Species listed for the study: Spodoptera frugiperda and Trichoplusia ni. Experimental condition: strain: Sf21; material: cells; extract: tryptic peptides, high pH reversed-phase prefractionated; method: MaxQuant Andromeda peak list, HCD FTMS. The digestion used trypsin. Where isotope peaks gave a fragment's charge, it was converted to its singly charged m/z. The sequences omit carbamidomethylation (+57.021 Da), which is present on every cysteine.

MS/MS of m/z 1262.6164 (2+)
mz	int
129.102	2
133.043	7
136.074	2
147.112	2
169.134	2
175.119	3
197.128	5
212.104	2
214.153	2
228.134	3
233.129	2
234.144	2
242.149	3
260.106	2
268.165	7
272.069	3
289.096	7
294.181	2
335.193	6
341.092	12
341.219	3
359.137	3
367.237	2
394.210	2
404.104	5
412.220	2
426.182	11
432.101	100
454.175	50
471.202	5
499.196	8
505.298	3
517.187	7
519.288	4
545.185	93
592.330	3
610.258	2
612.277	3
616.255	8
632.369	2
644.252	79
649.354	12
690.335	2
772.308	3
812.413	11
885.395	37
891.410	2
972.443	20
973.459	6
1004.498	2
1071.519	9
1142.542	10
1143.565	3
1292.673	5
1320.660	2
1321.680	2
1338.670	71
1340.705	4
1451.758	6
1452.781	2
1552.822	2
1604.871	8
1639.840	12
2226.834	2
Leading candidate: CQ(-nh3)CLVQLSTLPVAVCYGSGLTSK (0.75) / another sequence or form (0.25)
Measured neutral mass: 2523.218 Da
Annotated peaks:
y1-H2O 129.102
a1 133.043
imm. Y 136.074
y1 147.112
int PV-CO 169.134
int PV 197.128
int QL-CO 214.153
int VQ 228.134
y2 234.144
int QL 242.149
int VC 260.106
int PVA 268.165
b2 272.069
y3 335.193
int LVQ 341.219
a3 404.104
b3 432.101
y5 505.298
a4 517.187
b4 545.185
y6 592.330
a5 616.255
b5 644.252
y7 649.354
b6 772.308
y8 812.413
b7 885.395
b8 972.443
y10 1071.519
y11 1142.542
y13-H2O 1320.660
y13 1338.670
y14 1451.758
y15 1552.822
y16 1639.840